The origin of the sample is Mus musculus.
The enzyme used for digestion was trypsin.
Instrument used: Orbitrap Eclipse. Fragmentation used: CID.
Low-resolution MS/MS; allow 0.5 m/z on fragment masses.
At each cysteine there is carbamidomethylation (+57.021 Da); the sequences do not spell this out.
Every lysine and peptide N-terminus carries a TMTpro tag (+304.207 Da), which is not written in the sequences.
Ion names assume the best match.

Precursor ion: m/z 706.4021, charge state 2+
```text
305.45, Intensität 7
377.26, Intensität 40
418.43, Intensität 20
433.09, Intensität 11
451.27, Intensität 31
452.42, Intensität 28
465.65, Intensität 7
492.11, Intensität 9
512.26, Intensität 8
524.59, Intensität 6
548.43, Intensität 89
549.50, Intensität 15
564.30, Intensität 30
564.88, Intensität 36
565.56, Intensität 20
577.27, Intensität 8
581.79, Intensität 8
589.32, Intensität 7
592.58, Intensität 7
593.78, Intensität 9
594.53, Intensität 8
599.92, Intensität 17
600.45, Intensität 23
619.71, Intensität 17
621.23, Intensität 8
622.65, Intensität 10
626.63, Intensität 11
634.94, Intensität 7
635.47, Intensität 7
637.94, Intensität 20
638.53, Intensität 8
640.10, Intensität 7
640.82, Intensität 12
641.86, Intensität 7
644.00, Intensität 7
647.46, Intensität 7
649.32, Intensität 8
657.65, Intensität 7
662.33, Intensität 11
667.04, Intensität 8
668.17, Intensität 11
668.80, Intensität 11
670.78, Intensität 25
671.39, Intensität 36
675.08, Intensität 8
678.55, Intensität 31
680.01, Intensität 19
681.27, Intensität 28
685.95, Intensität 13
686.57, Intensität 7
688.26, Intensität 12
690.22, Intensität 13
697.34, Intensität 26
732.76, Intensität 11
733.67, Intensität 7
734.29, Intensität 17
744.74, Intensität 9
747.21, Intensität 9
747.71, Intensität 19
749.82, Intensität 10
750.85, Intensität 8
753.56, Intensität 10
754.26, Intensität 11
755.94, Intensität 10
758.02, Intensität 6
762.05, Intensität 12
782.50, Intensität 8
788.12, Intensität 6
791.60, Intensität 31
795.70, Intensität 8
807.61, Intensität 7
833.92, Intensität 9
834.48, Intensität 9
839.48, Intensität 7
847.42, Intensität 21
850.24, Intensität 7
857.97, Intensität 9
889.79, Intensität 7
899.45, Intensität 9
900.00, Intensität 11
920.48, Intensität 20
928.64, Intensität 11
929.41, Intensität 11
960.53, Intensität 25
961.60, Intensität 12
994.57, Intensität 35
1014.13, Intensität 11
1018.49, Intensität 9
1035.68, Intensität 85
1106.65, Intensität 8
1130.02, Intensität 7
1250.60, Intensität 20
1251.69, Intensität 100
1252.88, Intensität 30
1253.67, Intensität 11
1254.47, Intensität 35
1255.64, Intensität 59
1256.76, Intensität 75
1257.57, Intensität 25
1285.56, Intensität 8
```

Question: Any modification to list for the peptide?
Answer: No, nothing to report.

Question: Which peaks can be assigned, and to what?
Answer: y3 (377.26), y5 (621.23), y6 (734.29), y7 (847.42), y8 (960.53), b2 (565.56), b3 (678.55), b4 (791.60), b6 (1035.68), b7 (1106.65), precursor-H2O 2+ (697.34), y8 13C (961.60)

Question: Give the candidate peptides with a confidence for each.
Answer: FLLLEDAMR (high)

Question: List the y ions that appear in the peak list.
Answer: y3, y5, y6, y7 and y8.

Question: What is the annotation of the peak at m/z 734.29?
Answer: m/z 734.29 corresponds to y6, i.e. the last 6 residues (LEDAMR), charge 1+.

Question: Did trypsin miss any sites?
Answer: No missed sites.